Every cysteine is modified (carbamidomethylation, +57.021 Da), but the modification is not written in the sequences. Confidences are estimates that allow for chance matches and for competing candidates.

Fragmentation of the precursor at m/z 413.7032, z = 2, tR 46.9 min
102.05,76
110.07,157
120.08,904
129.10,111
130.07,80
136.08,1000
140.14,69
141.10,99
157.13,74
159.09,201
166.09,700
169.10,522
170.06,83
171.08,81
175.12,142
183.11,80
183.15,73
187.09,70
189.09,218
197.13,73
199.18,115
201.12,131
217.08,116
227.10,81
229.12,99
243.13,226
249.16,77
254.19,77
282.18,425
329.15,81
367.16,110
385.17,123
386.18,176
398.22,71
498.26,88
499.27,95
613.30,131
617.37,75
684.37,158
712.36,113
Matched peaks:
  166.09 y1
  329.15 y2
  217.08 b2
  385.17 b4
  498.26 b5
  367.16 b4-H2O
  189.09 a2
  141.10 int. PA-CO
  169.10 int. PA
  227.10 int. EP
  282.18 int. PAL
  102.05 E immonium
  120.08 F immonium
  136.08 Y immonium
Interpretation: SEPALYF
Assignment confidence: 90%
Other contenders: none
Chemical formula: C40H55N7O12; Precursor mass error: +1.2 ppm; Protein's organism: Homo sapiens; Neutral mass: 825.392 Da; Order not shown by the fragments: S1-E2, P3-A4

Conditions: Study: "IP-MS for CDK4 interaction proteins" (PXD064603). This sample is of Homo sapiens origin. Sample details: strain: HEK-293T; material: cells; genotype: Flag empty vector; treatment: anti-Flag immunoprecipitation; time: 48 h after transfection; extract: Flag M2-agarose pull-down, SDS-PAGE. Cleaved with trypsin. These are HCD spectra acquired on Orbitrap Fusion Lumos.